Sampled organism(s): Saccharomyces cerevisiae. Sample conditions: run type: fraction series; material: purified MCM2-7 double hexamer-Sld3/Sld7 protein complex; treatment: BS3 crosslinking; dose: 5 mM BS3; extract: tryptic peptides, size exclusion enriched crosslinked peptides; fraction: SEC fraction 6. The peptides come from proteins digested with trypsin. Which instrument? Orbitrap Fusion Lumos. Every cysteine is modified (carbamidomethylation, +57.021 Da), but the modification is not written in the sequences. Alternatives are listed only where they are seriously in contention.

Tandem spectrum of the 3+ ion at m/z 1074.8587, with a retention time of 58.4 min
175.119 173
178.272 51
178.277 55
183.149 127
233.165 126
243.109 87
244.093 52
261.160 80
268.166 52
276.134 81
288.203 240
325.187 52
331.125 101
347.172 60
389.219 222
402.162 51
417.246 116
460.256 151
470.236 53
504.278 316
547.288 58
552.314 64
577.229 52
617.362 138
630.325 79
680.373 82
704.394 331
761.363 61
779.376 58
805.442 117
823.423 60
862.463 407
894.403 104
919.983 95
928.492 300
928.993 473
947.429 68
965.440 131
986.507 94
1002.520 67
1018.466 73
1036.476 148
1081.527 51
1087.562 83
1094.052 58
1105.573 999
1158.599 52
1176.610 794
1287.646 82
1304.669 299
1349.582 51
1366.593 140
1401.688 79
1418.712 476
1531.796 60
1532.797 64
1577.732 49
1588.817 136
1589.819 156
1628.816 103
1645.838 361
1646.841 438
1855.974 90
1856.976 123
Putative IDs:
1) LFQASTMDAASQDPIGGLN(deam)QASGTSLSEIRR (confidence 65%)
2) LFQASTMDAASQDPIGGLNQ(deam)ASGTSLSEIRR (confidence 10%)
3) LFQASTMDAASQDPIGGLNQASGTSLSEIR(cit)R (confidence 10%)
The doubt is over which residue is modified.
Protein match: Minichromosome maintenance protein 5 (MCM5, P29496)
Protein positions: 683-713
Observed mass: 3221.554 Da
Peak labels (top candidate): y1+ 175.119, a2+ 233.165, int(QD) 244.093, b2+ 261.160, int(PIG) 268.166, int(FQ) 276.134, int(PIGG) 325.187, int(SQD) 331.125, int(FQA) 347.172, b3+ 389.219, int(ASQD) 402.162, b4+ 460.256, b5+ 547.288, b6-H2O+ 630.325, b7-H2O+ 761.363, b7+ 779.376, b8+ 894.403, y18-H2O++ 919.983, y18++ 928.993, b9-H2O+ 947.429, b9+ 965.440, y19++ 986.507, b10-H2O+ 1018.466, b10+ 1036.476, y21++ 1094.052, b13+ 1366.593, y14+ 1532.797, y15+ 1589.819, y16+ 1646.841, y18+ 1856.976